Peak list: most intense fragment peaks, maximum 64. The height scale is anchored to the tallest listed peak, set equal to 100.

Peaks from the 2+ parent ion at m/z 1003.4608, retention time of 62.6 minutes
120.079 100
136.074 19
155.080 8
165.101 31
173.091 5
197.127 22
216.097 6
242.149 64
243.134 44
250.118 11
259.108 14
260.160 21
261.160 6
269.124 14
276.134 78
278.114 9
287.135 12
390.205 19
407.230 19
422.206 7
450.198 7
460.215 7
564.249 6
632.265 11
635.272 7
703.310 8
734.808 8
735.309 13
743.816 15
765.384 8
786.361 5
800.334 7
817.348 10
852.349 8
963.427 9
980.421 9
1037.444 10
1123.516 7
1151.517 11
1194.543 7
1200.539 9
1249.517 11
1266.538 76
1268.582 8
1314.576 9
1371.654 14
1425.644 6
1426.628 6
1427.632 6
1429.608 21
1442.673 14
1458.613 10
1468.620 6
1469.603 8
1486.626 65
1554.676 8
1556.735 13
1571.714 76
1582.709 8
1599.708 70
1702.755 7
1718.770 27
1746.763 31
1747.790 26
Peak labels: Imm-F (120.08), Imm-Y (136.07), b2-H2O+ (155.08), b2+ (173.09), internal-TN (216.10), y2-H2O+ (242.15), y2-NH3+ (243.13), internal-NY-CO (250.12), y2+ (260.16), internal-IF (261.16), b3-H2O+ (269.12), internal-FQ (276.13), internal-NY (278.11), b3+ (287.14), y3-NH3+ (390.21), y3+ (407.23), a4+ (422.21), b4+ (450.20), internal-DRST (460.22), b5+ (564.25), b6+ (635.27), b14-H2O++ (734.81), b14-NH3++ (735.31), b14++ (743.82), b9+ (963.43), a11+ (1123.52), b11+ (1151.52), b12-NH3+ (1249.52), b12+ (1266.54), y12+ (1371.65), y13-NH3+ (1425.64), b13+ (1429.61), y13+ (1442.67), b14-H2O+ (1468.62), b14-NH3+ (1469.60), b14+ (1486.63), y14+ (1556.74), a15+ (1571.71), b15+ (1599.71), y15-NH3+ (1702.76), a16+ (1718.77), b16+ (1746.76)
Proposed peptides:
- ATNYNAGDRSTDYGIFQI (0.99)
Formula: C87H128N24O31
Error: -5.3 ppm
Explained intensity: 80%
Bond coverage: 12 of 17
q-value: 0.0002
Source protein: Lysozyme C (LYZ, P61626)
Residues: 60-77
Taxon: Homo sapiens
Measured neutral mass: 2004.907 Da
Order not fixed by the main ion series: A1-T2, G7-R9, S10-T11, Q17-I18

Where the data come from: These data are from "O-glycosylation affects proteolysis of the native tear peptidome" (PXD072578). The sample was prepared from Homo sapiens. Recorded for this sample: material: tear fluid; extract: endogenous peptides (10 kDa filtrate). Protease treatment was omitted before the peptides were measured. Mass spectrometer: Orbitrap Eclipse. Fragmentation method: HCD.